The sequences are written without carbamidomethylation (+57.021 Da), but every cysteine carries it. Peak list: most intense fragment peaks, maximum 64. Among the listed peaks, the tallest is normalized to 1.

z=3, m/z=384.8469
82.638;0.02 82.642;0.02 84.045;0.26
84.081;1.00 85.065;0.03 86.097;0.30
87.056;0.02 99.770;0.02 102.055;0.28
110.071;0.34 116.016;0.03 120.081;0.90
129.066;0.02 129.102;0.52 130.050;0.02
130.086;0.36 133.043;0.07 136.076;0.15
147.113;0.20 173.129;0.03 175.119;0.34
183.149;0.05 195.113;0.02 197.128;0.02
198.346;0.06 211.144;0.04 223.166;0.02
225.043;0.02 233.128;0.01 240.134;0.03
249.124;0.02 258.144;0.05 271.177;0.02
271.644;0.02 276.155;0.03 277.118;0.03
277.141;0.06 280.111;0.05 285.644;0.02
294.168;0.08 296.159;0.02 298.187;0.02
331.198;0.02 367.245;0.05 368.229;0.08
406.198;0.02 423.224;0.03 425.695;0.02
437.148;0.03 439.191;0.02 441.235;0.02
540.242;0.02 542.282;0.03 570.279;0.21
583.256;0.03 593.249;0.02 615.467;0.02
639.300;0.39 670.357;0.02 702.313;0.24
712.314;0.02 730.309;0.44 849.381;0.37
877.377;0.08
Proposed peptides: {"HRFECFEK": 0.99}
Calculated mass: 1151.5182 Da; Mass error: +0.6 ppm; Bond coverage: 6 of 7; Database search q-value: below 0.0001; Species: Schistosoma mansoni; Measured neutral mass: 1151.519 Da
Ion assignments: 84.05 [imm(E-18)], 84.08 [imm(K-17)], 102.06 [imm(E)], 110.07 [imm(H)], 120.08 [imm(F)], 129.10 [y1-18], 130.09 [y1-17], 133.04 [imm(C(cam))], 147.11 [y1], 258.14 [y2-18], 276.16 [y2], 277.14 [b2-17], 285.64 [b4(2+)], 294.17 [b2], 406.20 [y3-17], 423.22 [y3], 437.15 [int(FEC)], 439.19 [b6(2+)], 441.24 [b3], 542.28 [a4], 570.28 [b4], 583.26 [y4], 593.25 [int(RFEC)], 702.31 [a5], 730.31 [b5], 849.38 [a6], 877.38 [b6]

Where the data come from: Sample organism: Schistosoma mansoni. Sample details: material: esophageal fragment; time: adult, 45 days after mouse infection. Enzyme: trypsin.